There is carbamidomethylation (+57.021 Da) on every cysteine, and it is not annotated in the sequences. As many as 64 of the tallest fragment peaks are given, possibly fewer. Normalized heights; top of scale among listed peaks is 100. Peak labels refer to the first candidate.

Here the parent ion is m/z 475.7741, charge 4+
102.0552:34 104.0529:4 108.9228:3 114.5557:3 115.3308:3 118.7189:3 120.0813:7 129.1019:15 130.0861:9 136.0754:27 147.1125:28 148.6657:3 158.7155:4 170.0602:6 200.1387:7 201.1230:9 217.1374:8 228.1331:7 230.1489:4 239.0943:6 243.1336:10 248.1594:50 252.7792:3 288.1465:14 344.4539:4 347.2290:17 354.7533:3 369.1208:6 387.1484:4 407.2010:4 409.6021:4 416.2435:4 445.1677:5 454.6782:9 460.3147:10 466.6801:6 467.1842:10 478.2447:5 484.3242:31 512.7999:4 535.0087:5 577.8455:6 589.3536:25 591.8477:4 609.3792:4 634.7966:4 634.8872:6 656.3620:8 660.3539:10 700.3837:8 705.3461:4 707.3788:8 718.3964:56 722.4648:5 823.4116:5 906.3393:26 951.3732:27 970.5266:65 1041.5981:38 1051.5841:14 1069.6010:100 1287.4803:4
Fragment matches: 102.0552 (Imm-E); 129.1019 (y1-H2O); 130.0861 (y1-NH3); 147.1125 (y1); 201.1230 (int(VT)); 230.1489 (y2-H2O); 243.1336 (int(LE)); 248.1594 (y2); 347.2290 (y3); 416.2435 (y7^2); 460.3147 (y4); 484.3242 (b4); 589.3536 (y5); 591.8477 (b11^2); 656.3620 (b12^2); 700.3837 (y6-H2O); 718.3964 (y6); 970.5266 (b9); 1041.5981 (a10); 1051.5841 (b10-H2O); 1069.6010 (b10)
First choice: TRLIKGDGEVLEEIVTK [almost certain]
Calculated mass: 1899.0677 Da
Share of listed intensity explained: 65%
Source protein: ADP-ribosylation factor-like protein 6-interacting protein 4 (ARL6IP4, Q66PJ3)
Measured neutral mass: 1899.067 Da

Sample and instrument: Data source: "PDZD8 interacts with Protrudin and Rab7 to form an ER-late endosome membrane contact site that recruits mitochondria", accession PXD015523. The sample originates from Homo sapiens. Sample details: strain: HCT116; material: cells; treatment: DSP crosslinking; extract: immunoprecipitation, on-bead tryptic digest. Enzyme: trypsin. MS instrument: Q Exactive Plus. Fragment m/z values are singly charged equivalents where a charge could be assigned, and as recorded otherwise.